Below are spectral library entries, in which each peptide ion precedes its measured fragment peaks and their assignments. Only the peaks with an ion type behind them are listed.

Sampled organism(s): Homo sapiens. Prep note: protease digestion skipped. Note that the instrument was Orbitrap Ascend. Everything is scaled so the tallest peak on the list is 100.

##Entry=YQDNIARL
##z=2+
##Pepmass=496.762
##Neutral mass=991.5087
Peak m/z,abundance,label
132.102,1,y1
136.076,61,immonium Y
230.078,2,DN internal
244.093,1,QD internal
271.177,1,y2-NH3
275.103,7,b2-NH3
288.203,4,y2
292.129,14,b2
342.213,1,y3-NH3
359.240,15,y3
390.129,1,b3-NH3
407.156,2,b3
422.703,2,b7-NH3²⁺
472.324,6,y4
569.341,1,y5-NH3
586.368,23,y5
684.367,2,y6-NH3
701.394,100,y6
811.445,11,y7-H2O
812.427,34,y7-NH3
829.453,23,y7
//
Confidence in the match: near certain